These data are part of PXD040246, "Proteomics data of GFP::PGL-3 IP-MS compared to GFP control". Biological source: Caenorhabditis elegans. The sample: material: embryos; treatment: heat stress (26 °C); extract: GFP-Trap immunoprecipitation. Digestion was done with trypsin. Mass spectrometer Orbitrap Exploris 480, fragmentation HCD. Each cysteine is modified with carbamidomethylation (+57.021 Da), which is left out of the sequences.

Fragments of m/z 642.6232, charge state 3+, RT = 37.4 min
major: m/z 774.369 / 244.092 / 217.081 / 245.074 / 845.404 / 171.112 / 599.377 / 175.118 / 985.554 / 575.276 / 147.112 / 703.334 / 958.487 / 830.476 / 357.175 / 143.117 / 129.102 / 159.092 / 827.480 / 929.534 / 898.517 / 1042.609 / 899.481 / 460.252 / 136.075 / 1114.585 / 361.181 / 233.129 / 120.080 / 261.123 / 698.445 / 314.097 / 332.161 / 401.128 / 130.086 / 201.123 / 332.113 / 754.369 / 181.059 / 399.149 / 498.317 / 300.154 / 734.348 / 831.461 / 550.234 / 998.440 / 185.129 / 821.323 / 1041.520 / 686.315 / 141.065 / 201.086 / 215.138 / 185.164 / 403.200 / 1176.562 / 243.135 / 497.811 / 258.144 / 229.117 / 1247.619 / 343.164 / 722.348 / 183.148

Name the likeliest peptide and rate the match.
DESSPYAAM[Oxidation]LAAQDVADR
Est. probability: 0.99

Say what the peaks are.
immonium Y (136.075); internal VA-28 (143.117); internal VA (171.112); y1 (175.118); internal LA (185.129); a2 (217.081); internal PY-28 (233.129); internal QD (244.092); b2 (245.074); internal PY (261.123); b3-18 (314.097); b3 (332.113); internal PYA (332.161); y6-18^2 (343.164); y3 (361.181); b4-18 (401.128); internal AAM[Oxidation]L (403.200); y4 (460.252); internal PYAAM[Oxidation] (550.234); y5 (575.276); y6-17 (686.315); y6 (703.334); y14^2 (754.369); y7 (774.369); b8 (821.323); y8 (845.404); y9 (958.487); y11 (1176.562); y12 (1247.619)

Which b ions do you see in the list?
b2, b3 and b8.

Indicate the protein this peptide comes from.
Small ribosomal subunit protein uS11 (rps-14, P48150), residues 68 to 85.